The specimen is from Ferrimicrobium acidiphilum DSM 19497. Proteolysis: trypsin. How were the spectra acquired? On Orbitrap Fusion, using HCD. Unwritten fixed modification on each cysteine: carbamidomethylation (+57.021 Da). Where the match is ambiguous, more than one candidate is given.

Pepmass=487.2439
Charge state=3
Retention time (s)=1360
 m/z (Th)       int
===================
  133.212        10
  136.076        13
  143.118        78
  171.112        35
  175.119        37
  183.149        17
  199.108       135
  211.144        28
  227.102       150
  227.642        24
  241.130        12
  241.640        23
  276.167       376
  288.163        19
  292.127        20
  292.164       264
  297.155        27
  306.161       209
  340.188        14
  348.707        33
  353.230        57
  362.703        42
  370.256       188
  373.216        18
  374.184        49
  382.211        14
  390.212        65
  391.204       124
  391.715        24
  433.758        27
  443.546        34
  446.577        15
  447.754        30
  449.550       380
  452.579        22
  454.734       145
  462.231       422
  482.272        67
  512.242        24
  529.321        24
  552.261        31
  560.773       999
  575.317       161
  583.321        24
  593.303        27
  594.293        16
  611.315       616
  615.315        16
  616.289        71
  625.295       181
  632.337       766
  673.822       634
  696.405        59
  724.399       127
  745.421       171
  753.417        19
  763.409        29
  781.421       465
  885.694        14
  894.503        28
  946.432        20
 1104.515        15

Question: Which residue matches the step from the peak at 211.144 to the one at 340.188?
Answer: The two peaks differ by 129.044; this matches glutamate (E), residue mass 129.043.

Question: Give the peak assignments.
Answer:
175.12,y1
529.32,y4
390.21,y6^2+
454.73,y7^2+
512.24,y8^2+
560.77,y9^2+
374.18,y9^3+
625.30,y10^2+
673.82,y11^2+
449.55,y11^3+
211.14,b2
340.19,b3
616.29,y10-18^2+
183.15,a2
136.08,Y immonium

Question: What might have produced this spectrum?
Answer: IPEPDESYPTRR (high, 99%)